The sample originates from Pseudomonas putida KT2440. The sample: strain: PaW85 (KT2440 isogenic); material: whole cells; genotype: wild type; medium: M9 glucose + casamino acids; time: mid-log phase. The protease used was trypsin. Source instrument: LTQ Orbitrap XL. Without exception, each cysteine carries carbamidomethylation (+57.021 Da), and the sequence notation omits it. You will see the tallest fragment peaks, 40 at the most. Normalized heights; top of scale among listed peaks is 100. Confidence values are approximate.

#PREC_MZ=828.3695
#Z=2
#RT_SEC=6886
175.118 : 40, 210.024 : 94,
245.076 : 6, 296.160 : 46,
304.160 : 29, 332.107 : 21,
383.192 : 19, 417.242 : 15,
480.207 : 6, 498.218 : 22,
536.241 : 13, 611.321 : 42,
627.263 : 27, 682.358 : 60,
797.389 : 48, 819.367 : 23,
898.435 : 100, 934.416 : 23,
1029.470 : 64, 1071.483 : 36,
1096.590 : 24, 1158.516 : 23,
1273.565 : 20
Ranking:
* [Gln->pyro-Glu]-QLASDEMTDAGHIER (0.99)
Modifications: cyclisation to pyroglutamate on the N-terminus | Chemical formula: C67H106N20O27S | Precursor mass error: -0.8 ppm | Explained intensity: 76% | Observed mass: 1654.724 Da
What each peak is: 175.118: y1 | 245.076: internal-DE | 296.160: b3 | 304.160: y2 | 332.107: internal-SDE | 383.192: b4 | 417.242: y3 | 480.207: b5-H2O | 498.218: b5 | 611.321: y5 | 627.263: b6 | 682.358: y6 | 797.389: y7 | 819.367: parent-H2O(2+) | 898.435: y8 | 1029.470: y9 | 1158.516: y10 | 1273.565: y11